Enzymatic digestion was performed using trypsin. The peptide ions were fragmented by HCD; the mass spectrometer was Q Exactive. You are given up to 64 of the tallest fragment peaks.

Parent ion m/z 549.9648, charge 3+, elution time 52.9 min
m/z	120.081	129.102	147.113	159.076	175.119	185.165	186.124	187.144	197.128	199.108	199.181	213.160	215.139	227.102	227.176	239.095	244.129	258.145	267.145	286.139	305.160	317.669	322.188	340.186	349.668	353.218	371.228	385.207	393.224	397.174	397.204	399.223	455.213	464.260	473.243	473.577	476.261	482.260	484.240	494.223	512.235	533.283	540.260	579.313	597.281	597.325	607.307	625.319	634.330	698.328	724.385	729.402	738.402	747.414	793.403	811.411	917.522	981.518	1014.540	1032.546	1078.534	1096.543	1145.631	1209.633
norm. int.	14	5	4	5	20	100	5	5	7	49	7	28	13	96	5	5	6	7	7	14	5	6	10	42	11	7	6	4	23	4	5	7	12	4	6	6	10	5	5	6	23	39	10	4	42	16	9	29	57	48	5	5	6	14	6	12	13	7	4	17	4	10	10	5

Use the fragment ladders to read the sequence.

Taking the precursor at m/z 549.9648 with its charge of 3+, we get a neutral mass of 1646.873 Da.

Beginning at water plus a proton (19.018), read the y ions from the C-terminus:
y1 175.119: +156.101 = R
y2 322.188: +147.069 = F
y3 393.224: +71.036 = A
y4 540.260: +147.036 = M(+15.99)
y5 597.281: +57.021 = G
y6 698.328: +101.047 = T
y7 811.411: +113.083 = L/I
y9 981.518: +170.107 = a gap that could be A + V, or G + L/I
y10 1096.543: +115.025 = perhaps D
y11 1209.633: +113.090 = L/I
Last y ion to MH+: 438.25 = a stretch that the mass alone does not identify

b series read N-terminus first; origin at a proton (1.007):
b2 213.160: +212.153 = a gap that could be L/I + V
b(n) 724.385: +511.225 = a stretch that the mass alone does not identify

Across the two ladders, b 213.160 to the complement of y 1209.633: 226.09 = a gap that could be E + P
Across the two ladders, b 724.385 to the complement of y 981.518: 57.02 = G
Across the two ladders, b 724.385 to the complement of y 811.411: 113.09 = L/I

Partial sequence: [212.153 Da][226.09 Da]L[115.025 Da]GLLTGM[Oxidation]AFR. Leu and Ile weigh the same, so both are written L.

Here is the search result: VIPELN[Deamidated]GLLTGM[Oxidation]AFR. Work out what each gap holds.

VI accounts for the 212.153 gap (calc. 212.152).
PE accounts for the 226.09 gap (calc. 226.095).
N[Deamidated] accounts for the 115.025 gap (calc. 115.027).
Its calculated mass is 1646.870 Da, and the precursor gives 1646.873.

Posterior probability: 0.98
Assignments: immonium F = 120.081; y1 = 175.119; a2 = 185.165; b2 = 213.160; internal-LN[Deamidated]G = 286.139; y2-NH3 = 305.160; y6-CH4SO^2+ = 317.669; y2 = 322.188; internal-IPE = 340.186; y6^2+ = 349.668; y3 = 393.224; y7-H2O^2+ = 397.204; internal-LN[Deamidated]GL = 399.223; internal-PELN[Deamidated] = 455.213; y4-CH4SO = 476.261; y9-H2O^2+ = 482.260; internal-PELN[Deamidated]G = 512.235; y5-CH4SO = 533.283; y4 = 540.260; y5 = 597.281; internal-PELN[Deamidated]GL = 625.319; y6-CH4SO = 634.330; y6 = 698.328; b7 = 724.385; y7-CH4SO = 747.414; y7-H2O = 793.403; y7 = 811.411; y9-CH4SO = 917.522; y9 = 981.518; y10-CH4SO = 1032.546; y10-H2O = 1078.534; y10 = 1096.543; y11-CH4SO = 1145.631; y11 = 1209.633